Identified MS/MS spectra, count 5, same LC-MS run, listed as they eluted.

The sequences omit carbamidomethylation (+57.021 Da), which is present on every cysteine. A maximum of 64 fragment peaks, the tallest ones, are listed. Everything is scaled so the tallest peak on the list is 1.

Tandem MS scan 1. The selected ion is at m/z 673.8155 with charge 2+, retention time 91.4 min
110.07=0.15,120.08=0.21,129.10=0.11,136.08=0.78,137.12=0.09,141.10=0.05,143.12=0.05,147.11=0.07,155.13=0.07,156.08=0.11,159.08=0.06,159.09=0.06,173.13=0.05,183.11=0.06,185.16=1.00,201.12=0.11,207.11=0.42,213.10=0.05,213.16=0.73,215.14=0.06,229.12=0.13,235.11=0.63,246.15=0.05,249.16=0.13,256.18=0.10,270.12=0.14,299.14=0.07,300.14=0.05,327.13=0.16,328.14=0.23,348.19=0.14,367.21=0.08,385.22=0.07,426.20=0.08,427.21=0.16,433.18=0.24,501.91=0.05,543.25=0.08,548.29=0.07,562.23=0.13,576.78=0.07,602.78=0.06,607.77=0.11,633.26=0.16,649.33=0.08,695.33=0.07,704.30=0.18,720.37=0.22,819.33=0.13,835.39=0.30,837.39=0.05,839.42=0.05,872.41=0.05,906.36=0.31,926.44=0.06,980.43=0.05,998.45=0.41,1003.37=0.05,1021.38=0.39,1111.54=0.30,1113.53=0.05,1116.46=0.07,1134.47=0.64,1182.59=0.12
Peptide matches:
- IVLDSDAAEYGGH	99%
Modified residues: none
Monoisotopic mass: 1345.6150 Da
Precursor error: +1.1 ppm
Intensity explained: 50%
Cleavages seen: 11 of 12
Fragment matches: imm H at 110.07, imm Y at 136.08, y1 at 156.08, a2 at 185.16, internal LD-CO at 201.12, y2 at 213.10, b2 at 213.16, internal LD at 229.12, y3 at 270.12, y4 at 433.18, y5 at 562.23, y6 at 633.26, y7 at 704.30, y8 at 819.33, y9 at 906.36, y10-H2O at 1003.37, y10 at 1021.38, y11-H2O at 1116.46, y11 at 1134.47

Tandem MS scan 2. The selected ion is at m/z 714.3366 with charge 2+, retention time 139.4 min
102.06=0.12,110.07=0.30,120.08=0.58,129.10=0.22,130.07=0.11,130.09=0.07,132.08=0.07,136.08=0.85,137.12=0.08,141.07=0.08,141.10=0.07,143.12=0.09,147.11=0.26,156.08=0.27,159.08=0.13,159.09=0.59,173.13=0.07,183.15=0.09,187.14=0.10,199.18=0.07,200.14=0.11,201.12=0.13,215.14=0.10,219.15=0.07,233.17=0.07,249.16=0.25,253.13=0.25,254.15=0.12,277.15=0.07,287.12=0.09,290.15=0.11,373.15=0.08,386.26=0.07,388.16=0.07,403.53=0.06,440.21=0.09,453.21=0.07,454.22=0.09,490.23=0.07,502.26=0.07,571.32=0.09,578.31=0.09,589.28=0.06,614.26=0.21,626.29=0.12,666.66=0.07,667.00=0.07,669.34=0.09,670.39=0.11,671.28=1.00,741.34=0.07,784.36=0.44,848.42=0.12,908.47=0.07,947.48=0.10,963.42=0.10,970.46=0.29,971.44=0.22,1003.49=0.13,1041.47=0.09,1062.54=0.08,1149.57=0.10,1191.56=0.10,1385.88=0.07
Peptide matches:
- GTLDAWIGPETMH	99%
Modified residues: none
Monoisotopic mass: 1426.6551 Da
Precursor error: +2.5 ppm
Intensity explained: 37%
Cleavages seen: 7 of 12
Fragment matches: imm E at 102.06, imm H at 110.07, b2-H2O at 141.07, y1 at 156.08, b2 at 159.08, imm W at 159.09, b3-H2O at 254.15, y2 at 287.12, internal DAW at 373.15, y3 at 388.16, b5-H2O at 440.21, y5 at 614.26, b6-H2O at 626.29, y6 at 671.28, y7 at 784.36

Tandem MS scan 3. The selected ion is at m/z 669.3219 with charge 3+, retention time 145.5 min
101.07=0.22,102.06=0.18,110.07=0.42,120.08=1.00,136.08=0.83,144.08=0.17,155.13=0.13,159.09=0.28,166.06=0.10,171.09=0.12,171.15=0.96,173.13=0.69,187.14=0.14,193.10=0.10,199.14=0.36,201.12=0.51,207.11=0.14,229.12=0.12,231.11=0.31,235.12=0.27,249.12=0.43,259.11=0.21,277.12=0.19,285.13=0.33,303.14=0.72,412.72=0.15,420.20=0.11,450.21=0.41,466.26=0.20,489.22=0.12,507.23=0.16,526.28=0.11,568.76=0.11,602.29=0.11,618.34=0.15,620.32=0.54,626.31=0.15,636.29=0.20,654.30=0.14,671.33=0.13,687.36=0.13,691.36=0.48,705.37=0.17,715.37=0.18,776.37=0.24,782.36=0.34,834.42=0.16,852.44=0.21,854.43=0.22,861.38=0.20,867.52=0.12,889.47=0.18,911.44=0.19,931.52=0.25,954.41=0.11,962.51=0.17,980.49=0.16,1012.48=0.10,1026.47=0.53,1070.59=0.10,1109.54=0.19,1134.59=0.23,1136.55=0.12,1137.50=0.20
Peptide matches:
- VVPHGQSFQN[Deamidated]GYAGIFHF	99%
Modified residues: deamidation on N10
Monoisotopic mass: 2004.9482 Da
Precursor error: -2.2 ppm
Intensity explained: 53%
Cleavages seen: 11 of 17
Fragment matches: imm Q at 101.07, imm H at 110.07, imm F at 120.08, imm Y at 136.08, a2 at 171.15, b2 at 199.14, y2-H2O at 285.13, y2 at 303.14, internal PHGQ at 420.20, y3 at 450.21, internal PHGQS at 507.23, b6 at 618.34, y5 at 620.32, internal PHGQSF at 654.30, b7-H2O at 687.36, y6 at 691.36, b7 at 705.37, b8-H2O at 834.42, b8 at 852.44, y7 at 854.43, y8 at 911.44, b9 at 980.49, y9 at 1026.47, y10-NH3 at 1137.50

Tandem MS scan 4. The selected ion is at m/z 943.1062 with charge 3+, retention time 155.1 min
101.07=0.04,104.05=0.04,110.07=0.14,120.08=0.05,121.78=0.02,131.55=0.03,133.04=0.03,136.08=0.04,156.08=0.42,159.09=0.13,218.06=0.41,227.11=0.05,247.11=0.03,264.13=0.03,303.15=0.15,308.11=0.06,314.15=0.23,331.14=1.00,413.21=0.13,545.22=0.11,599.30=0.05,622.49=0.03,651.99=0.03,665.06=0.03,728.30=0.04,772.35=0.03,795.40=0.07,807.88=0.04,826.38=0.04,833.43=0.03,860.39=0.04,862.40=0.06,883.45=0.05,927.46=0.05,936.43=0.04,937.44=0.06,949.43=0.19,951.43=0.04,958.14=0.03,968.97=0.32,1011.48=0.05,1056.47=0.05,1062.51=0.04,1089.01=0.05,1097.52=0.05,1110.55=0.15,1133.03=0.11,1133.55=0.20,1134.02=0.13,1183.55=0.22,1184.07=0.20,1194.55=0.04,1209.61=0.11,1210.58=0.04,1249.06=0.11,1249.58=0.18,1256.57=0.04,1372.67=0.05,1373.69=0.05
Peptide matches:
- CGLMTAQEPWSGHYVVESPVWVSAH	99%
Modified residues: only the fixed ones
Monoisotopic mass: 2826.2894 Da
Precursor error: +2.6 ppm
Intensity explained: 70%
Cleavages seen: 16 of 24
Fragment matches: imm Q at 101.07, imm M at 104.05, imm H at 110.07, a1 at 133.04, imm Y at 136.08, y1 at 156.08, imm W at 159.09, b2 at 218.06, y2 at 227.11, a3 at 303.15, y3 at 314.15, b3 at 331.14, y4 at 413.21, b5-H2O at 545.22, y5 at 599.30, b13²⁺ at 728.30, y7 at 795.40, precursor-NH3³⁺ at 937.44, y17²⁺ at 968.97, y9 at 1011.48, b19-H2O²⁺ at 1056.47, y19-NH3²⁺ at 1089.01, y19²⁺ at 1097.52, y10 at 1110.55, y20²⁺ at 1133.03, y21²⁺ at 1183.55, y11 at 1209.61, y22²⁺ at 1249.06, y12 at 1372.67

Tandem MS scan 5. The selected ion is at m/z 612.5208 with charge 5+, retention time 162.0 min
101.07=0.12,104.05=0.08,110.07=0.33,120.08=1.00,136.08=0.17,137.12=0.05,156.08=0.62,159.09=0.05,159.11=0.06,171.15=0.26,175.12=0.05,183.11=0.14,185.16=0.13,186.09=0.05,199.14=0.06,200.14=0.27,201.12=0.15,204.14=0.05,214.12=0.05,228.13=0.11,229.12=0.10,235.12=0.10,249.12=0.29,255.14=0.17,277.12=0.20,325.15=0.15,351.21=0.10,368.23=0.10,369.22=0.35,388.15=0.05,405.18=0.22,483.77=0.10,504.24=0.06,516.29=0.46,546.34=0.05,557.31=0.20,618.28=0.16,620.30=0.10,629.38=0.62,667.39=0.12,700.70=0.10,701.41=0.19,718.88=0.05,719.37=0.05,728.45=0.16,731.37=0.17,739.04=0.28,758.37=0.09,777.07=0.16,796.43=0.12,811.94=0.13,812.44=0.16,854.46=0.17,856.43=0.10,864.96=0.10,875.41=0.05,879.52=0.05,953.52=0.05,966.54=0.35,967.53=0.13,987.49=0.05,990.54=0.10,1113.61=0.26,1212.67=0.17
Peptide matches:
- FEQVNLLDSNAVHHIIHDFQPHVIVH	99%
Modified residues: none
Monoisotopic mass: 3057.5573 Da
Precursor error: +3.4 ppm
Intensity explained: 52%
Cleavages seen: 13 of 25
Fragment matches: imm Q at 101.07, imm H at 110.07, imm F at 120.08, y1 at 156.08, internal QV-CO at 200.14, internal LD-CO at 201.12, internal VN at 214.12, internal QV at 228.13, internal LD at 229.12, internal PH at 235.12, a2 at 249.12, y2 at 255.14, b2 at 277.12, y6²⁺ at 351.21, y3 at 368.23, b3-NH3 at 388.15, b3 at 405.18, b4 at 504.24, internal PHVIV at 546.34, b5 at 618.28, y18³⁺ at 700.70, y6 at 701.41, y12-H2O²⁺ at 718.88, y12-NH3²⁺ at 719.37, b6 at 731.37, y19³⁺ at 739.04, y13²⁺ at 796.43, y7-NH3 at 812.44, y14-NH3²⁺ at 856.43, y14²⁺ at 864.96

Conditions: Sample species: Homo sapiens. The sample: material: FFPE prostate tissue; extract: whole cell protein extract; method: super-SILAC spike-in, SAX fractionation, Q Exactive. Fragmentation = HCD.